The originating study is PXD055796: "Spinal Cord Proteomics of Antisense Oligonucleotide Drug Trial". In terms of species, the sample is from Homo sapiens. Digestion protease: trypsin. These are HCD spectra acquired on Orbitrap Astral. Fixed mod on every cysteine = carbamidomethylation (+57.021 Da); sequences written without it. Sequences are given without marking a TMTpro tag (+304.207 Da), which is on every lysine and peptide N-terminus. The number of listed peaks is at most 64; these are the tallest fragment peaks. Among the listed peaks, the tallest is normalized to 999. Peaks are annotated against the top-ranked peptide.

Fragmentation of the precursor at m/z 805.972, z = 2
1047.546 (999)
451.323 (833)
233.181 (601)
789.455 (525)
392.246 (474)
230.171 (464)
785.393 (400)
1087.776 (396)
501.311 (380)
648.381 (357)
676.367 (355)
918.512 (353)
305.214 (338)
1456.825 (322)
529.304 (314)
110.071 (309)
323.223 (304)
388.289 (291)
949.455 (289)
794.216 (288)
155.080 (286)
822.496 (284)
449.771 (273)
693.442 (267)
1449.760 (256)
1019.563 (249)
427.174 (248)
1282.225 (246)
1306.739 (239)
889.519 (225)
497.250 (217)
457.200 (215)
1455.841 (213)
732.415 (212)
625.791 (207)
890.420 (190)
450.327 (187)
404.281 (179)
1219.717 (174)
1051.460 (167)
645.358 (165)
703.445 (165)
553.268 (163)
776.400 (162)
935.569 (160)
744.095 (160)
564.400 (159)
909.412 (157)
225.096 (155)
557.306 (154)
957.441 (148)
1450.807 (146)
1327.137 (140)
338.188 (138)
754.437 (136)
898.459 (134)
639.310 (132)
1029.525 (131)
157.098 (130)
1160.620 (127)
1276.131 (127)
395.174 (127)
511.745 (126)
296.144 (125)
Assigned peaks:
m/z 110.071: immonium H
m/z 305.214: whole tag
m/z 392.246: b1
m/z 451.323: y1
m/z 501.311: a2
m/z 529.304: b2
m/z 564.400: y2
m/z 648.381: a3
m/z 676.367: b3
m/z 693.442: y3
m/z 789.455: b4
m/z 822.496: y4
m/z 918.512: b5
m/z 935.569: y5
m/z 1029.525: b6-H2O
m/z 1047.546: b6
m/z 1160.620: b7
m/z 1219.717: y7
Rank 1: SHFLEEIK - confident
Modified residues: only the fixed ones
Chemical formula: C62[13C]14H121N13[15N]4O20
Calculated mass: 1609.9325 Da
Matched intensity: 39%
Bonds covered: 7 of 7
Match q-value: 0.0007
Source protein: Protein S100-B (S100B, P04271)
Residues: 42-49
Specificity: one end was not made by the enzyme